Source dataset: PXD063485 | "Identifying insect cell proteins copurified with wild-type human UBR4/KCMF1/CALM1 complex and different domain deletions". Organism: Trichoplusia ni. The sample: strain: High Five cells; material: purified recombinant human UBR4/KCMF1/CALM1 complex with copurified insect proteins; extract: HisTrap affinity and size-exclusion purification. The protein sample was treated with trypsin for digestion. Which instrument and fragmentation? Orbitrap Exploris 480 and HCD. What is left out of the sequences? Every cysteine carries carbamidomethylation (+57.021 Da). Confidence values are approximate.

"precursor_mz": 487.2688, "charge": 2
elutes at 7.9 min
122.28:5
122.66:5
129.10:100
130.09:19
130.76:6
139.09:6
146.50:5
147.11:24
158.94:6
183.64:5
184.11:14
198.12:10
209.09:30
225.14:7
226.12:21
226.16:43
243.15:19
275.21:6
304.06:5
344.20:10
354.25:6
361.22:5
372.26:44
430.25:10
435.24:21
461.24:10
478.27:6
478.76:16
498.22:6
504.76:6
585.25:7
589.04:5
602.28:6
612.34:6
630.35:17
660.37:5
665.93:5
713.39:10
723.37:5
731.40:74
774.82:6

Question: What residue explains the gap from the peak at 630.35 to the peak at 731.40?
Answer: The difference is 101.05, which corresponds to threonine (T), residue mass 101.05.

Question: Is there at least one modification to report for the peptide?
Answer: No modifications to list.

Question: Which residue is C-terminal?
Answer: Lysine, i.e. K.

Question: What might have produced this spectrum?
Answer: NKTEEPKK [high, 99%]

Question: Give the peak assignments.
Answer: y1-H2O 129.10; y1-NH3 130.09; y1 147.11; b2-H2O 225.14; b2-NH3 226.12; int(PK) 226.16; b2 243.15; y2 275.21; b3 344.20; y3-H2O 354.25; y3 372.26; y7^2 430.25; prec-H2O^2 478.27; prec-NH3^2 478.76; b5-NH3 585.25; b5 602.28; y5-H2O 612.34; y5 630.35; y6-H2O 713.39; y6 731.40

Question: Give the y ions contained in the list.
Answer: y1, y2, y3, y5, y6 and y7.

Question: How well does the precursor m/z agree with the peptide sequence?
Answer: Against the calculated m/z of 487.2693, the error is -1.0 ppm.

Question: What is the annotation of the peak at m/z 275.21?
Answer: m/z 275.21 is labelled y2, which refers to the last 2 residues (KK), charge 1+.

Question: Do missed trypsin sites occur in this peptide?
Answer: 2 found, after K2 and K7.